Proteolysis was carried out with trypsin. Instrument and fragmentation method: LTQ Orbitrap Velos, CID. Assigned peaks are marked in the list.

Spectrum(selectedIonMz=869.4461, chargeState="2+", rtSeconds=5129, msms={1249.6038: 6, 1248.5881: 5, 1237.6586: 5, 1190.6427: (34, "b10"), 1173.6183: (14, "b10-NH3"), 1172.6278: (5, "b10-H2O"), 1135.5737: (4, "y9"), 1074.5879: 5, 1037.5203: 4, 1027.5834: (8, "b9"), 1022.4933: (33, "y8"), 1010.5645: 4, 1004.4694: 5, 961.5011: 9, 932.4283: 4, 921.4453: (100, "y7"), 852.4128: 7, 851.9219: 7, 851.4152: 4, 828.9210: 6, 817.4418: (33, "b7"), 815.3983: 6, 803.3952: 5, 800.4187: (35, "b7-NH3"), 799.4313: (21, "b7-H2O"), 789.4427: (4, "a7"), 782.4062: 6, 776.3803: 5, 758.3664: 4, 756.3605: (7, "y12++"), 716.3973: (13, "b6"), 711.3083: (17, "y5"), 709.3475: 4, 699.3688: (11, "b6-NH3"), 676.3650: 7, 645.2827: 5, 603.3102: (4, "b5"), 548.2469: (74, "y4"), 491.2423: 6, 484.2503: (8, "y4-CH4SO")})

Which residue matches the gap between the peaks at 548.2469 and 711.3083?
The distance between the peaks is 163.0614, which fits the residue mass of tyrosine (Y), 163.0633.

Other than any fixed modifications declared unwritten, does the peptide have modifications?
Yes, the peptide has oxidation on M12.

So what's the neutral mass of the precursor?
The calculation (m/z − 1.00728) × 2 returns 1736.878 Da.

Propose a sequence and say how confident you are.
ILFDNLTPLYPM[Oxidation]ER (98%)

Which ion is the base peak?
The annotation at m/z 921.4453 is y7, which stands for the last 7 residues (PLYPMER), charge 1+.